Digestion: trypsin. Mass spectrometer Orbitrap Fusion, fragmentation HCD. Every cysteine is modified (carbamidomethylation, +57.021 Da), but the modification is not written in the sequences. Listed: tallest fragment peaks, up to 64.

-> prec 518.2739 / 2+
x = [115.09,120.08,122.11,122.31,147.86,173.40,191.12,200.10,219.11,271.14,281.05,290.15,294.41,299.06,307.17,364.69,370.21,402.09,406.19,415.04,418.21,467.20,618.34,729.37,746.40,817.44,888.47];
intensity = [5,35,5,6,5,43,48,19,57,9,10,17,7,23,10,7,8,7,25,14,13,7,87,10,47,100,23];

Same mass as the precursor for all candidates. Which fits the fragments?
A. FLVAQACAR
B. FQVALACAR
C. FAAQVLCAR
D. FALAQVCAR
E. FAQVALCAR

Answer: C
b and y ion matches: 2 for A, 2 for B, 8 for C, 4 for D and 4 for E.

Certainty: 0.99
Ion assignments: imm. F 120.08, a2 191.12, internal AQ 200.10, b2 219.11, internal AAQ 271.14, b3 290.15, y3 406.19, b4 418.21, y5 618.34, y6-NH3 729.37, y6 746.40, y7 817.44, y8 888.47